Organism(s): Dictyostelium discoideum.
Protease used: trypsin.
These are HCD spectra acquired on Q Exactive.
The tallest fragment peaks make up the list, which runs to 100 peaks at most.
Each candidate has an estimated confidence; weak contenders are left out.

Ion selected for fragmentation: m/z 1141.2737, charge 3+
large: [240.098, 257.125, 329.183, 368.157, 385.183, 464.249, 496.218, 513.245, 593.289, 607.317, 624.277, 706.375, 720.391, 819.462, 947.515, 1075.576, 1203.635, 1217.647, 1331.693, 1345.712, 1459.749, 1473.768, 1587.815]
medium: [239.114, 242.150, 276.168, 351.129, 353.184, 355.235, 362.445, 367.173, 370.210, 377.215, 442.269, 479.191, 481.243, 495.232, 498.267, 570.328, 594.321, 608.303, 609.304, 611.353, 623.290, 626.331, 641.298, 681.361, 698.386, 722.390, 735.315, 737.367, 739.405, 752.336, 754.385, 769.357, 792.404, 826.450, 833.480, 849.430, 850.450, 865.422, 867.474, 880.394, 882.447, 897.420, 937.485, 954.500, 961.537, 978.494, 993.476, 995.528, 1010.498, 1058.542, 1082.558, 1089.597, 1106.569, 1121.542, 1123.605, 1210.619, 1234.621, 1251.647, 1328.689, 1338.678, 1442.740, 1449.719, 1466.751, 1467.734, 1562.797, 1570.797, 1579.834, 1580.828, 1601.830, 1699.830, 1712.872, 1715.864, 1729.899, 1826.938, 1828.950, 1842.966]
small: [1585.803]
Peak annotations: no assignments
Peptide call: no peptide assigned
Precursor neutral mass: 3420.799 Da